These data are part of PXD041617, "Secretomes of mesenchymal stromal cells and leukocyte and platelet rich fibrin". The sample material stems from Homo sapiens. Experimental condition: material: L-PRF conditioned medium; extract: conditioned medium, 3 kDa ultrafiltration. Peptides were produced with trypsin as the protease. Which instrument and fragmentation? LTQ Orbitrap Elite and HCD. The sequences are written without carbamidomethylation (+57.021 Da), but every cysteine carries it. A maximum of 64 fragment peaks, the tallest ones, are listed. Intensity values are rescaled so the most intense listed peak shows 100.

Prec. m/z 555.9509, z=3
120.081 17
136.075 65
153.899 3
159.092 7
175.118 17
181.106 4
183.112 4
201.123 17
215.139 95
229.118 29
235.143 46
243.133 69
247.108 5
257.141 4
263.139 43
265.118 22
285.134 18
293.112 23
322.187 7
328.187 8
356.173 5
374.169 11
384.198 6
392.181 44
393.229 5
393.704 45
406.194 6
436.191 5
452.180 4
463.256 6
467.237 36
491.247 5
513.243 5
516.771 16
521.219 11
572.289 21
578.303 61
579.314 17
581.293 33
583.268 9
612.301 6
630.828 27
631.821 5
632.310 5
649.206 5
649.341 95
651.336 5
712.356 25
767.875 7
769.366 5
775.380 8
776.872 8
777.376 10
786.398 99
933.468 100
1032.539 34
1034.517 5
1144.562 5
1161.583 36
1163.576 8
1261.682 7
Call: IEYVEVFHAGQAFR (prob. 0.99)
Modified residues: none
Chemical formula: C78H112N20O21
Precursor error: -0.1 ppm
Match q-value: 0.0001
Source protein: Fibrocystin-L (PKHD1L1, Q86WI1)
Residues: 2457-2470
Protein's organism: Homo sapiens
Fragment matches:
- y8, 933.468
- y7, 786.398
- y6, 649.341
- a2, 215.139
- b2, 243.133
- Imm-Y, 136.075
- y5, 578.303
- YV-CO internal, 235.143
- y7^2+, 393.704
- EYV internal, 392.181
- YV internal, 263.139
- y8^2+, 467.237
- y10, 1161.583
- y9, 1032.539
- y10^2+, 581.293
- VE internal, 229.118
- y11^2+, 630.828
- y12^2+, 712.356
- EY internal, 293.112
- EY-CO internal, 265.118
- y10-H2O^2+, 572.289
- FH internal, 285.134
- Imm-F, 120.081
- VE-CO internal, 201.123
- y1, 175.118
- y9^2+, 516.771
- EYVE internal, 521.219
- EYV-H2O internal, 374.169
- y13^2+ M+1, 777.376
- VEV internal, 328.187
- y13^2+, 776.872
- y13-H2O^2+, 767.875
- y2, 322.187
- b3, 406.194
- YVEV internal, 491.247
- y7-NH3, 769.366
- y10-NH3, 1144.562
- y6-NH3, 632.310
- FHA internal, 356.173
- EVFH internal, 513.243
- FH-CO internal, 257.141